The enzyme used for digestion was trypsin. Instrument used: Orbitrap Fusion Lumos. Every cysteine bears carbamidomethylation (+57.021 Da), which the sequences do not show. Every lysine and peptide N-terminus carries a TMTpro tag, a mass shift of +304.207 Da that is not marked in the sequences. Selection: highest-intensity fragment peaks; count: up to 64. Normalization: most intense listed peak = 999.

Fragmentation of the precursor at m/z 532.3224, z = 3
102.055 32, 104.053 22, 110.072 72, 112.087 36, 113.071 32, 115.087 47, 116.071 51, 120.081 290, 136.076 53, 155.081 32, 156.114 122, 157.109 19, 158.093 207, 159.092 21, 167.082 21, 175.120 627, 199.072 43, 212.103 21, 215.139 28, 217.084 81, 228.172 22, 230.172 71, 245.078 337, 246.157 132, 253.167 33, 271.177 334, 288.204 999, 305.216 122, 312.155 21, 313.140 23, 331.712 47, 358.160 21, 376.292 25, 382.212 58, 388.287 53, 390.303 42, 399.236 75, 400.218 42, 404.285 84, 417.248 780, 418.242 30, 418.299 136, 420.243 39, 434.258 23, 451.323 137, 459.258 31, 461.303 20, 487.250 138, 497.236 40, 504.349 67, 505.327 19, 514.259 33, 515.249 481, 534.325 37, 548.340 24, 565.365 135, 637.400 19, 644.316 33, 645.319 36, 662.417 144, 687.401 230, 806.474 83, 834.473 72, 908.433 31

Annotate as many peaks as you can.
{"imm(E)": 102.055, "imm(F)": 120.081, "cleaved tag": 305.216, "y3++": 331.712, "a1": 376.292, "b1": 404.285, "y1": 451.323, "a2": 505.327, "y2-NH3": 548.340, "y2": 565.365, "y3": 662.417, "b4": 687.401, "a5": 806.474, "b5": 834.473}

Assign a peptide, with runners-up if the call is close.
1. VEPGFVPNK, probability 0.99

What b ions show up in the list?
b1, b4 and b5.

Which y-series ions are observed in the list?
y1, y2 and y3.